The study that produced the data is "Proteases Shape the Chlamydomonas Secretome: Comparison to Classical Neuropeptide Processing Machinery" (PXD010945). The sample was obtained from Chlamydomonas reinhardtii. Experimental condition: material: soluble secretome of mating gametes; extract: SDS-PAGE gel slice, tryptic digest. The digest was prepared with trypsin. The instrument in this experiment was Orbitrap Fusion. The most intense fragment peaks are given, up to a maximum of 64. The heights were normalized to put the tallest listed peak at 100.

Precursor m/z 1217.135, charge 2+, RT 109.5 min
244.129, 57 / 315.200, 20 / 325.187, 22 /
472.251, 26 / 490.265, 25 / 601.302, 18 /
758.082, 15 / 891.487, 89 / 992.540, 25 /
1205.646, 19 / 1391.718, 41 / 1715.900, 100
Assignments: 891.49 = y8, 992.54 = y9 +T, 1205.65 = y12 +GGV, 1391.72 = y14 +GE, 1715.90 = y17 +PVQ, 244.13 = b3 +TAA, 490.27 = b5 +VF, 325.19 = b4-18, 472.25 = b5-18
Shortlist:
* TAAVFVEPVQGEGGVTPSTQAFLK, 0.90
Mods: none; Elemental formula: C110H173N27O35; Explained intensity: 89%; Bonds covered: 7 of 23; From protein: acetylornithine transaminase (ARG9, A8J933); Organism: Chlamydomonas reinhardtii; Residues the ladder does not order: T1-A3, V4-F5, V6-E7, P8-Q10, G11-E12, G13-V15, P17-K24